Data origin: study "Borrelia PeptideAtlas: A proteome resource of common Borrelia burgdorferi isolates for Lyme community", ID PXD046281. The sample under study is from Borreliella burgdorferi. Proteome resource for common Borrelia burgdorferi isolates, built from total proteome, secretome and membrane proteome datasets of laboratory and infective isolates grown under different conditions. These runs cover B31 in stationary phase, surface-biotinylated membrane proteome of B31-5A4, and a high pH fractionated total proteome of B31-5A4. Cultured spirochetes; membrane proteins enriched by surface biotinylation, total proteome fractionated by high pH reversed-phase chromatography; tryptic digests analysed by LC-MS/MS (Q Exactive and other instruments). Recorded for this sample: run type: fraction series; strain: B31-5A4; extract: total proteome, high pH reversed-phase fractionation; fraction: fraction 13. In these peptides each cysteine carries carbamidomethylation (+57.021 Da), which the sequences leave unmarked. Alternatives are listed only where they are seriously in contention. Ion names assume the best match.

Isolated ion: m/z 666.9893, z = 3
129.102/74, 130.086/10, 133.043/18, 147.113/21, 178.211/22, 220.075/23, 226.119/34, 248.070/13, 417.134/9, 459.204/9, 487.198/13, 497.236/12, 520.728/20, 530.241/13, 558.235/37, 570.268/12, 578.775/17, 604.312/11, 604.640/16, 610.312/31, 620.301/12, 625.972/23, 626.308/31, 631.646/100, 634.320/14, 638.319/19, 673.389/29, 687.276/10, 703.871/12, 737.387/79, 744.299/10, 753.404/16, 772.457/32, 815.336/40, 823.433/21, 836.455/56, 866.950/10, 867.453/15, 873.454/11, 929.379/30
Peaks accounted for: none made
Shortlist: unknown